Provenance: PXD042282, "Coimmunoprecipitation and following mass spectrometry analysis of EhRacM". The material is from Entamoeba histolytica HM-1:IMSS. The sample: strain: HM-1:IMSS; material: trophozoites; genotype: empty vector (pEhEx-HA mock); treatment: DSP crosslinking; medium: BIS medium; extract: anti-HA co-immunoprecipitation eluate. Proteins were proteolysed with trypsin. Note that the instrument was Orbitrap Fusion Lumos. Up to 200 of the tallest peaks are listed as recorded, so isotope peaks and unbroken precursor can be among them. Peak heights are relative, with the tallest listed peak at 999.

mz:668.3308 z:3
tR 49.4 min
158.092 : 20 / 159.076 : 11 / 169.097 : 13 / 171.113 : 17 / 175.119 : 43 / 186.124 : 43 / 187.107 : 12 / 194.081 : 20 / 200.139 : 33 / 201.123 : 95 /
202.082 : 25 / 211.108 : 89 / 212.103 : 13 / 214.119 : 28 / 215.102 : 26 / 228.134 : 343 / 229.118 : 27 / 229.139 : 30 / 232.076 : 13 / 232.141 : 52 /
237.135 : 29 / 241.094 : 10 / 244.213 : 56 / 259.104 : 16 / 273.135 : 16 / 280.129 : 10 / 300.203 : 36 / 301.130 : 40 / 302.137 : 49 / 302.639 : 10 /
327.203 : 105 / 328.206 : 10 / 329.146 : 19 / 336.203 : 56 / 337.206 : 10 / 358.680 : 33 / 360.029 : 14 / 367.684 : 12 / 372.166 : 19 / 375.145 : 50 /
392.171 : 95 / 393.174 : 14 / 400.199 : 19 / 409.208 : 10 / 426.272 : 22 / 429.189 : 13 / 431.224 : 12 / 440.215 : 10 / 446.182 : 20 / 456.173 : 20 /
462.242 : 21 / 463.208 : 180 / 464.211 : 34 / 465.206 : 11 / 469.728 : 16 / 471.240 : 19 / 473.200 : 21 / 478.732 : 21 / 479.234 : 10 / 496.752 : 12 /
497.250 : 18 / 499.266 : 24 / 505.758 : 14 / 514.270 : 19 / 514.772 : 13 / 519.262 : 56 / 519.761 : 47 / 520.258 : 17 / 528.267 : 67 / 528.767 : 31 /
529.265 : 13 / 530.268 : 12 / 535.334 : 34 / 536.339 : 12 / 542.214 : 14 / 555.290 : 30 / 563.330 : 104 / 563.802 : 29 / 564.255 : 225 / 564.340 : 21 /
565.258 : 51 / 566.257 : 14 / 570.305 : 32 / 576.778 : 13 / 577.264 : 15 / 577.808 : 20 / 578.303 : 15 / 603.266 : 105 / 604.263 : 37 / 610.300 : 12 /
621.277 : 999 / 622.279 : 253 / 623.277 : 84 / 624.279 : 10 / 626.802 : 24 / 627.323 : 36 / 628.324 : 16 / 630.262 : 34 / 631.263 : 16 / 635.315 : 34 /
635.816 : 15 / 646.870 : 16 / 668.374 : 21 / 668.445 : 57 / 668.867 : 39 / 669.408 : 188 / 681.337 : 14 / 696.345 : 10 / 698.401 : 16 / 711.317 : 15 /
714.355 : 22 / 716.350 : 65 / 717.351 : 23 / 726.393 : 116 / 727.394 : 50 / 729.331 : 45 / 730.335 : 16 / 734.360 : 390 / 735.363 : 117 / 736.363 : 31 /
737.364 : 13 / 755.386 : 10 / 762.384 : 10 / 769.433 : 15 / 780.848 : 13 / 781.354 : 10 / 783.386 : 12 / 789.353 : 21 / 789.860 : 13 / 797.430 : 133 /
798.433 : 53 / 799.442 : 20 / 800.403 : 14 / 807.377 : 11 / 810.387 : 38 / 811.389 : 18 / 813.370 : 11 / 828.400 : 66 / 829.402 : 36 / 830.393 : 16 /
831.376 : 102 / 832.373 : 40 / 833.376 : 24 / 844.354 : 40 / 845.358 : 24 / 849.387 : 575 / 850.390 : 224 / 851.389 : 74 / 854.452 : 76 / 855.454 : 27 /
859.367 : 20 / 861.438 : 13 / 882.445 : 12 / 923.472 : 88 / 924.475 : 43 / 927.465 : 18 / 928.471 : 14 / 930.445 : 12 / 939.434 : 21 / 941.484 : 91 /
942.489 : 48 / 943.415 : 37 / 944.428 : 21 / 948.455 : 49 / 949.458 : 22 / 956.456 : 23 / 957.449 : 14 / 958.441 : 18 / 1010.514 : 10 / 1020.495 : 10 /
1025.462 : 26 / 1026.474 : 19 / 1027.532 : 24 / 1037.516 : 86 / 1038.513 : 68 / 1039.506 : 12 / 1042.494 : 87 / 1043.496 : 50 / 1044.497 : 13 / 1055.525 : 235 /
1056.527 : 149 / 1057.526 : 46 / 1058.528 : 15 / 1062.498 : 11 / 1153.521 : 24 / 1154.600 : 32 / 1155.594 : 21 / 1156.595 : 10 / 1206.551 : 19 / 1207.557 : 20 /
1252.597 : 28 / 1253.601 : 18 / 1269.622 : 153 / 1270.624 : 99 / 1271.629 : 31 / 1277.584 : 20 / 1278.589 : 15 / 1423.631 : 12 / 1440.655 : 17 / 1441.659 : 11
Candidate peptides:
1. VQVVHYAGSNVDLGTAC(cam)GR | 99%
Theoretical neutral mass: 2001.9691 Da
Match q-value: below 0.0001
Protein: 60S ribosomal protein L30, putative (EHI_065740, C4LZZ0)
Taxon: Entamoeba histolytica
Precursor neutral mass: 2001.971 Da
Fragment ions: {"158.092": "y1-NH3", "159.076": "int(GT)", "171.113": "int(LG)", "175.119": "y1", "186.124": "int(NV-CO)", "187.107": "int(VD-CO)", "200.139": "a2", "201.123": "int(DL-CO)", "202.082": "int(SN)", "211.108": "b2-NH3", "214.119": "int(NV)", "215.102": "int(VD)", "228.134": "b2", "229.118": "int(DL)", "229.139": "b2+i", "232.076": "int(AC(cam))", "232.141": "y2", "237.135": "int(VH)", "241.094": "int(GSN-H2O)", "259.104": "int(GSN)", "273.135": "int(HY-CO)", "301.130": "int(HY)", "302.137": "y6-H2O^2", "302.639": "y6-H2O^2+i", "327.203": "b3", "328.206": "b3+i", "329.146": "int(NVD)", "336.203": "int(VVH)", "337.206": "int(VVH)+i", "358.680": "y7-H2O^2", "367.684": "y7^2", "372.166": "int(HYA)", "375.145": "y3-NH3", "392.171": "y3", "393.174": "y3+i", "400.199": "int(VHY)", "426.272": "b4", "429.189": "int(HYAG)", "446.182": "y4-NH3", "462.242": "b9-H2O^2", "463.208": "y4", "464.211": "y4+i", "499.266": "int(VVHY)", "519.262": "b10-H2O^2", "519.761": "b10-H2O^2+i", "520.258": "b10-H2O^2+2i", "528.267": "b10^2", "528.767": "b10^2+i", "529.265": "b10^2+2i", "535.334": "a5", "536.339": "a5+i", "563.330": "b5", "564.255": "y5", "565.258": "y5+i", "566.257": "y5+2i", "603.266": "y6-H2O", "621.277": "y6", "622.279": "y6+i", "623.277": "y6+2i", "624.279": "y6+3i", "626.802": "b12-NH3^2", "635.315": "b12^2", "635.816": "b12^2+i", "698.401": "a6", "716.350": "y7-H2O", "717.351": "y7-H2O+i", "726.393": "b6", "727.394": "b6+i", "734.360": "y7", "735.363": "y7+i", "736.363": "y7+2i", "737.364": "y7+3i", "762.384": "b15-NH3^2", "769.433": "a7", "780.848": "y15-NH3^2", "781.354": "y15-NH3^2+i", "789.353": "y15^2", "789.860": "y15^2+i", "797.430": "b7", "798.433": "b7+i", "799.442": "b7+2i", "831.376": "y8-H2O", "832.373": "y8-H2O+i", "833.376": "y8-H2O+2i", "849.387": "y8", "850.390": "y8+i", "851.389": "y8+2i", "854.452": "b8", "855.454": "b8+i", "923.472": "b9-H2O", "924.475": "b9-H2O+i", "930.445": "y9-H2O", "941.484": "b9", "942.489": "b9+i", "948.455": "y9", "949.458": "y9+i", "1027.532": "a10", "1037.516": "b10-H2O", "1038.513": "b10-H2O+i", "1055.525": "b10", "1056.527": "b10+i", "1057.526": "b10+2i", "1058.528": "b10+3i", "1062.498": "y10", "1154.600": "b11", "1155.594": "b11+i", "1156.595": "b11+2i", "1206.551": "y12", "1207.557": "y12+i", "1252.597": "b12-NH3", "1253.601": "b12-NH3+i", "1269.622": "b12", "1270.624": "b12+i", "1271.629": "b12+2i", "1277.584": "y13", "1278.589": "y13+i", "1423.631": "y14-NH3", "1440.655": "y14", "1441.659": "y14+i"}